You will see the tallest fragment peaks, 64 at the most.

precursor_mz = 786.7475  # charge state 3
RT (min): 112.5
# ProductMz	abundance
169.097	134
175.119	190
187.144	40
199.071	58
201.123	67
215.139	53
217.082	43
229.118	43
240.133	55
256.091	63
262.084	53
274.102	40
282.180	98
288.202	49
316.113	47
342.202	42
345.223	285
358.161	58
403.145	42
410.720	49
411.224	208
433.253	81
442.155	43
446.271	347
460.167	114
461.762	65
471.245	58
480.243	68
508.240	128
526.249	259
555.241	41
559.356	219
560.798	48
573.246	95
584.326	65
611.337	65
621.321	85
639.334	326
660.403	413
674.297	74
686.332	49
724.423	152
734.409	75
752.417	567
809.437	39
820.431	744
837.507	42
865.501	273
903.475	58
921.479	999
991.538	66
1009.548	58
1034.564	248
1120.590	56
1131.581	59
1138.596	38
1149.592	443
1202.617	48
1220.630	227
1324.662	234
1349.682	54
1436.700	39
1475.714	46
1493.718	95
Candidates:
- PALEDLLLGSEAN[+0.9840]LTC[+57.0215]TLTGLR: 99%
Modifications: deamidation on N13 and carbamidomethylation on C16
Chemical formula: C101H172N26O36S
Monoisotopic mass: 2357.2148 Da
Error: +2.5 ppm
Matched intensity: 90%
Cleavages seen: 20 of 21
Observed mass: 2357.221 Da
Order not shown by the fragments: P1-A2
Interpreted peaks:
m/z 169.097: b2
m/z 175.119: y1
m/z 187.144: internal LT-CO
m/z 199.071: internal SE-H2O
m/z 201.123: internal DL-CO
m/z 215.139: internal LT
m/z 217.082: internal SE
m/z 229.118: internal DL
m/z 256.091: internal GSE-H2O
m/z 262.084: internal TC[+57.0215]
m/z 274.102: internal GSE
m/z 282.180: b3
m/z 288.202: y2
m/z 316.113: internal EAN[+0.9840]
m/z 342.202: internal DLL
m/z 345.223: y3
m/z 358.161: internal LED
m/z 403.145: internal SEAN[+0.9840]
m/z 410.720: y7 2+
m/z 411.224: b4
m/z 446.271: y4
m/z 471.245: internal LEDL
m/z 508.240: b5-H2O
m/z 526.249: b5
m/z 559.356: y5
m/z 611.337: a6
m/z 621.321: b6-H2O
m/z 639.334: b6
m/z 660.403: y6
m/z 724.423: a7
m/z 734.409: b7-H2O
m/z 752.417: b7
m/z 820.431: y7
m/z 837.507: a8
m/z 865.501: b8
m/z 903.475: y8-H2O
m/z 921.479: y8
m/z 991.538: b10-H2O
m/z 1009.548: b10
m/z 1034.564: y9
m/z 1120.590: b11-H2O
m/z 1131.581: y10-H2O
m/z 1138.596: b11
m/z 1149.592: y10
m/z 1202.617: y11-H2O
m/z 1220.630: y11
m/z 1324.662: b13
m/z 1436.700: y13
m/z 1475.714: y14-H2O
m/z 1493.718: y14

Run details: The biological source of the sample is Homo sapiens. Sample details: material: lung tissue; clinical group: adjacent non-malignant lung tissue; method: nanoLC-MS/MS, Q Exactive Plus, data-dependent, label-free. Enzyme: trypsin. MS2 fragmentation method: HCD.